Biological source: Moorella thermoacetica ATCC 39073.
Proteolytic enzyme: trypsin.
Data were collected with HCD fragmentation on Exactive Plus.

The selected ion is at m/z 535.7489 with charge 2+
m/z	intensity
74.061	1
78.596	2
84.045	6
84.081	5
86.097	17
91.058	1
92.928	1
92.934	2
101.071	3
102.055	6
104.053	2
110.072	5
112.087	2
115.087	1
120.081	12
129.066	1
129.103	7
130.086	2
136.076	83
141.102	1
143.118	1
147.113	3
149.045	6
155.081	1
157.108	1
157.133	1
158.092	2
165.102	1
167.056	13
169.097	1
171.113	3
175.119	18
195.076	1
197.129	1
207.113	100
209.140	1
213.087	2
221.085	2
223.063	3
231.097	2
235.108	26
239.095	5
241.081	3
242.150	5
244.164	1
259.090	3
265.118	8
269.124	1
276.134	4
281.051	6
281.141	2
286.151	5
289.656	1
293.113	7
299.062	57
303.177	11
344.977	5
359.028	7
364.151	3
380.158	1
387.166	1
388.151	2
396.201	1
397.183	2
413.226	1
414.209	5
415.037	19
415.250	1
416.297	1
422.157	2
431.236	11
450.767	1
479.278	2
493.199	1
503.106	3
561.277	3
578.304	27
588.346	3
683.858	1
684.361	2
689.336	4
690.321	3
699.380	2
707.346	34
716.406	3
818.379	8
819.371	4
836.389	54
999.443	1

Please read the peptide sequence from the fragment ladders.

For precursor m/z 535.7489 and charge 2+: neutral mass 1069.483 Da.

Series: y; read from: C-terminus; start: water plus a proton (19.018):
y1 175.119: +156.101 = R
y2 303.177: +128.058 = Q
y3 431.236: +128.059 = Q
y4 578.304: +147.068 = F
y5 707.346: +129.042 = E
y6 836.389: +129.043 = E
Subtract the last y ion from the whole peptide (MH+): 234.10 = a gap, perhaps A + Y, or F + S, or H + P

b ladder, starting at 1.007 for a proton, read from the N-terminus:
b2 235.108: +234.101 = a gap, perhaps A + Y, or F + S, or H + P
b3 364.151: +129.043 = E

The steps fix (234.101 Da)EEFQQR, where a mass stands for residues that they leave open.

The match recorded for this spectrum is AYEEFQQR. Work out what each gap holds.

AY accounts for the 234.101 gap (calc. 234.100).
Peptide mass: 1069.483 Da (calculated).

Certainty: 0.99
Explained peaks: immonium E-H2O (84.045) | immonium Q (101.071) | immonium E (102.055) | immonium R-NH3 (112.087) | immonium F (120.081) | immonium Y (136.076) | y1-H2O (157.108) | y1-NH3 (158.092) | y1 (175.119) | a2 (207.113) | int EE-CO (231.097) | b2 (235.108) | int EE-H2O (241.081) | int EE (259.090) | int YE-CO (265.118) | int FQ (276.134) | y4-NH3++ (281.141) | y2-NH3 (286.151) | y4++ (289.656) | int YE (293.113) | y2 (303.177) | b3 (364.151) | y3-H2O (413.226) | y3-NH3 (414.209) | int YEE (422.157) | y3 (431.236) | y4-NH3 (561.277) | y4 (578.304) | y5-H2O (689.336) | y5-NH3 (690.321) | y5 (707.346) | y6-H2O (818.379) | y6-NH3 (819.371) | y6 (836.389)